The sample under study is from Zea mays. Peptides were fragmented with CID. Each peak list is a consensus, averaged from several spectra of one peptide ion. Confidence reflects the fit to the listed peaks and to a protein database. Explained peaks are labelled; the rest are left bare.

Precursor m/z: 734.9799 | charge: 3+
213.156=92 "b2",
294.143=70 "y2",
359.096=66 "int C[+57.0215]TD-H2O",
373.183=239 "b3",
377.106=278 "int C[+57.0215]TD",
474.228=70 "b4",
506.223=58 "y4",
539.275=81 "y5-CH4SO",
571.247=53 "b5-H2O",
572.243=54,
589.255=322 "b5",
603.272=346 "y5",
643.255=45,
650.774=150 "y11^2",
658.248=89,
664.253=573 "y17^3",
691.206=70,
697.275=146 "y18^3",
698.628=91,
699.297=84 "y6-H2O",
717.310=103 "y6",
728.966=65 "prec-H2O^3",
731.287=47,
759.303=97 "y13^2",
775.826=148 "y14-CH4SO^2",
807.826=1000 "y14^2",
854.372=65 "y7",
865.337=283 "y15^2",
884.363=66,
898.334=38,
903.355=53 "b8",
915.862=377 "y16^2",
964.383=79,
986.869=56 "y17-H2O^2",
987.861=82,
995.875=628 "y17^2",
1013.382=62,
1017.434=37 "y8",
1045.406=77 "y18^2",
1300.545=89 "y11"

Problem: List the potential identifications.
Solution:
1. LVC[+57.0215]TDPGC[+57.0215]PDAYHNPPDM[+15.9949]K (prob. 99%)